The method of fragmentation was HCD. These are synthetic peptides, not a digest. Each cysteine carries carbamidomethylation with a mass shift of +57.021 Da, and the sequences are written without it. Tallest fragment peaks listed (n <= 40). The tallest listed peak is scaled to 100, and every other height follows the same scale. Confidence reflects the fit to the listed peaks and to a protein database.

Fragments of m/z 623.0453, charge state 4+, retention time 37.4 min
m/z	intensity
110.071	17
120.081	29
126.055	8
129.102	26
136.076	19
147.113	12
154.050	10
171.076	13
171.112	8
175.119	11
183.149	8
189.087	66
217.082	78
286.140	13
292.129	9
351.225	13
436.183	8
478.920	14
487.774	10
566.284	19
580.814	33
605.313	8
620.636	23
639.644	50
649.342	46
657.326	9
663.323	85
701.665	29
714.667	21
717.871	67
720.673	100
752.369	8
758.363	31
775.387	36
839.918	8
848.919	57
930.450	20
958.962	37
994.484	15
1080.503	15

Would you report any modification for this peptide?
No, none.

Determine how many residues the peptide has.
22 amino acid residues.

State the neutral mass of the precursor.
2488.152 Da, found by subtracting 1.00728 from the m/z and multiplying the difference by 4.

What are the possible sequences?
1) SEIGDAGYFDHHWASDRGLLSR (confidence 0.99)

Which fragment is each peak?
720.673 = y19^3, 663.323 = y17^3, 217.082 = b2, 717.871 = y12^2, 189.087 = a2, 848.919 = y14^2, 639.644 = y16^3, 649.342 = y11^2, 958.962 = y16^2, 775.387 = y13^2, 580.814 = y10^2, 758.363 = y20^3, 701.665 = y18^3, 120.081 = immonium F, 620.636 = y15^3, 930.450 = y15^2, 136.076 = immonium Y, 566.284 = y14^3, 110.071 = immonium H, 994.484 = y17^2, 1080.503 = y19^2, 478.920 = y12^3, 351.225 = y6^2, 286.140 = internal-IGD, 175.119 = y1, 487.774 = y9^2, 292.129 = internal-AGY, 839.918 = y14-18^2, 171.112 = internal-IG

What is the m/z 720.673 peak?
The peak at m/z 720.673 belongs to y19^3, i.e. the last 19 residues (GDAGYFDHHWASDRGLLSR), charge 3+.

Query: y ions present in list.
y1, y6, y9, y10, y11, y12, y13, y14, y15, y16, y17, y18, y19 and y20.

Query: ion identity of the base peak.
Assignment for m/z 720.673: y19^3, i.e. the last 19 residues (GDAGYFDHHWASDRGLLSR), charge 3+.

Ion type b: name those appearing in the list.
b2.